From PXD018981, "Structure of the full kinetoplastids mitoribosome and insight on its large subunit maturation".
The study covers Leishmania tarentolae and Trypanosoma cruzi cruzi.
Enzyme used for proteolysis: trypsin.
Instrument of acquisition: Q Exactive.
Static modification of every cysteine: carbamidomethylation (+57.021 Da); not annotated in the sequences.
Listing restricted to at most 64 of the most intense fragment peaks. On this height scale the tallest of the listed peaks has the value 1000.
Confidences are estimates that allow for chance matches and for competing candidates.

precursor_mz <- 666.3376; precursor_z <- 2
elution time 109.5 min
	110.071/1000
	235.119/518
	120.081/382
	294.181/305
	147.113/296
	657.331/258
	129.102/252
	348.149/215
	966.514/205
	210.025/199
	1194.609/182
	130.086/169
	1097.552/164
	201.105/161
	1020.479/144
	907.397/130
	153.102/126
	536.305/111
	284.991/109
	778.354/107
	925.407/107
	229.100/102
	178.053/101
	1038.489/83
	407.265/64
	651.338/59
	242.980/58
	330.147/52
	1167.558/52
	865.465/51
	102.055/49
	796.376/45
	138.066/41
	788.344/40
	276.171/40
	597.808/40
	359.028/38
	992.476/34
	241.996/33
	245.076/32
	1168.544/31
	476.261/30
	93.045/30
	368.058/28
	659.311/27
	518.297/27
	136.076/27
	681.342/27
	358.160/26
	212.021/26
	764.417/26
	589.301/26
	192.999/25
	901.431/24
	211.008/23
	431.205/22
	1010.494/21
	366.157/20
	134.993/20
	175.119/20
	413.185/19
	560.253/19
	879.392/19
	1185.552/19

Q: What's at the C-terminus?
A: The residue is lysine (K).

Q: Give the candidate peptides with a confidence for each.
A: HPMTTLDELFK
ID confidence: confident, 99%

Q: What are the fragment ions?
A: 102.055: imm(E) | 110.071: imm(H) | 120.081: imm(F) | 129.102: y1-H2O+ | 130.086: y1-NH3+ | 147.113: y1+ | 201.105: int PM-CO | 229.100: int PM | 235.119: b2+ | 245.076: int DE | 276.171: y2-H2O+ | 294.181: y2+ | 330.147: int PMT | 348.149: b3-H2O+ | 358.160: int LDE | 366.157: b3+ | 407.265: y3+ | 518.297: y4-H2O+ | 536.305: y4+ | 597.808: y10++ | 651.338: y5+ | 657.331: p-H2O++ | 659.311: int PMTTLD | 681.342: b6+ | 764.417: y6+ | 778.354: b7-H2O+ | 865.465: y7+ | 907.397: b8-H2O+ | 925.407: b8+ | 966.514: y8+ | 1010.494: a9+ | 1020.479: b9-H2O+ | 1038.489: b9+ | 1097.552: y9+ | 1167.558: b10-H2O+ | 1185.552: b10+ | 1194.609: y10+

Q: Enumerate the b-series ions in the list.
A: b2, b3, b6, b8, b9 and b10.